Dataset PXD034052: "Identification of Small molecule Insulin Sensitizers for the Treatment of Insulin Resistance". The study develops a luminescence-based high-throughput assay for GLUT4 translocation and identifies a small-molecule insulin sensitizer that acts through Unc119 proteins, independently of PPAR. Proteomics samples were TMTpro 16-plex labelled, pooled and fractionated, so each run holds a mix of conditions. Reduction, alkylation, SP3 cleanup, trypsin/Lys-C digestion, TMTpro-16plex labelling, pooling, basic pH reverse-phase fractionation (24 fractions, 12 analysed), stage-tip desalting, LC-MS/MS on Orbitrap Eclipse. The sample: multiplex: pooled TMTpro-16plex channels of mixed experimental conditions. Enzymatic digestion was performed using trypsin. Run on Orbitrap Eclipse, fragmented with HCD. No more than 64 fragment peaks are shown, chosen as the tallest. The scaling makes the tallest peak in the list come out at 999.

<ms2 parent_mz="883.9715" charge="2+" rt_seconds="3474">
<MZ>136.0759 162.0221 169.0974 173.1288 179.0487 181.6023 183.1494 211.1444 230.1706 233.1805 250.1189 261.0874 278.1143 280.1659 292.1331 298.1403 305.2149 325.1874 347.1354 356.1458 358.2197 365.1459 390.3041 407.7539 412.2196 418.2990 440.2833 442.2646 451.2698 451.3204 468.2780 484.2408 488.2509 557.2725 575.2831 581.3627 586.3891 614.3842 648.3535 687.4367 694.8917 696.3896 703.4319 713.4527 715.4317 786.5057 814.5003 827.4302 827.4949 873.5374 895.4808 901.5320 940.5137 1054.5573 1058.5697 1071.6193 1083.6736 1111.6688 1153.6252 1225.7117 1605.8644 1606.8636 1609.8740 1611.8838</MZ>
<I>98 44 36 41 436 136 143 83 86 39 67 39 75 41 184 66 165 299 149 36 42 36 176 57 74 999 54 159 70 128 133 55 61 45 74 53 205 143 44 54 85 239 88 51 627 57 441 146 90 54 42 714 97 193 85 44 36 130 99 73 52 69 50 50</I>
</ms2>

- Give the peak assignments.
  y1 +C[Carbamidomethyl] (179.0487) | y2 +L (292.1331) | b1 +[TMTpro]-L (418.2990) | b3 +PA (586.3891) | b4 +E (715.4317) | b5 +V (814.5003) | b6 +S (901.5320) | b8 +PI (1111.6688) | b9 +N (1225.7117) | a1 (390.3041) | a4 (687.4367) | a5 (786.5057) | a6 (873.5374) | a8 (1083.6736) | internal-PA (169.0974) | internal-PI-CO (183.1494) | internal-PI (211.1444) | internal-NY-CO (250.1189) | internal-NY (278.1143) | internal-PAE (298.1403) | internal-PIN (325.1874) | internal-NYS-H2O (347.1354) | internal-NYS (365.1459) | internal-SPIN (412.2196) | internal-PAEVS (484.2408) | internal-PINY (488.2509) | internal-PINYS (575.2831) | imm. Y (136.0759) | tag ion (305.2149)

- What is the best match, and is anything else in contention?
  [TMTpro]-LPAEVSPINYSLC[Carbamidomethyl]
Posterior probability: 99%

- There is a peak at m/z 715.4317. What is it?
  At m/z 715.4317 the ion is b4, which denotes the first 4 residues (LPAE), charge 1+.

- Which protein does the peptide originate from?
  Puromycin-sensitive aminopeptidase (Npepps, Q11011), residues 55 to 67.